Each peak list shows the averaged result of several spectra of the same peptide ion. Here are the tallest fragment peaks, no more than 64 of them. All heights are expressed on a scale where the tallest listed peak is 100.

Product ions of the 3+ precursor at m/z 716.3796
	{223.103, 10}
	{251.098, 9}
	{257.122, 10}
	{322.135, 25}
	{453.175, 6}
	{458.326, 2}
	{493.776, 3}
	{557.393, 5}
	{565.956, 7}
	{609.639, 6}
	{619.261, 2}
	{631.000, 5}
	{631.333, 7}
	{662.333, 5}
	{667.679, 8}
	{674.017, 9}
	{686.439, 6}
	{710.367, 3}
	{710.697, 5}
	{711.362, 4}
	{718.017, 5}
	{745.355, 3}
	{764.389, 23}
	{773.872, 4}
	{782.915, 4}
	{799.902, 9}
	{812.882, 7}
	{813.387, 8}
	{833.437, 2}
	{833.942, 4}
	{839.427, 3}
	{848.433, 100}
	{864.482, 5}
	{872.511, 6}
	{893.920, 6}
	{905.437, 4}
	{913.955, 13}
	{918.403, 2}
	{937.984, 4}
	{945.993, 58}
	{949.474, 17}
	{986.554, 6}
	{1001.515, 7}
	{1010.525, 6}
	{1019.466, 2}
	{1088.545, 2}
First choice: GAQPQTGHLDGVNWEVIVVK
Probability correct: 0.90
Modifications: none; Monoisotopic mass: 2146.1171 Da; Order not fixed by the main ion series: G1-Q3, P4-Q5, G7-V12, I17-K20
What each peak is:
	{223.103, 10} (?)
	{251.098, 9} (?)
	{257.122, 10} (b3)
	{322.135, 25} (?)
	{453.175, 6} (?)
	{458.326, 2} (y4)
	{493.776, 3} (y8++)
	{557.393, 5} (y5)
	{565.956, 7} (?)
	{609.639, 6} (?)
	{619.261, 2} (?)
	{631.000, 5} (y17+++)
	{631.333, 7} (y17+++ isotope)
	{662.333, 5} (?)
	{667.679, 8} (?)
	{674.017, 9} (?)
	{686.439, 6} (y6)
	{710.367, 3} (parent-H2O+++)
	{710.697, 5} (parent-NH3+++)
	{711.362, 4} (?)
	{718.017, 5} (?)
	{745.355, 3} (?)
	{764.389, 23} (?)
	{773.872, 4} (?)
	{782.915, 4} (y14++)
	{799.902, 9} (?)
	{812.882, 7} (?)
	{813.387, 8} (?)
	{833.437, 2} (y15++)
	{833.942, 4} (y15++ isotope)
	{839.427, 3} (?)
	{848.433, 100} (?)
	{864.482, 5} (?)
	{872.511, 6} (y7)
	{893.920, 6} (?)
	{905.437, 4} (?)
	{913.955, 13} (?)
	{918.403, 2} (?)
	{937.984, 4} (?)
	{945.993, 58} (y17++)
	{949.474, 17} (?)
	{986.554, 6} (y8)
	{1001.515, 7} (y18-NH3++)
	{1010.525, 6} (?)
	{1019.466, 2} (?)
	{1088.545, 2} (?)

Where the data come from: Organism: Zea mays. Precursors were fragmented using CID.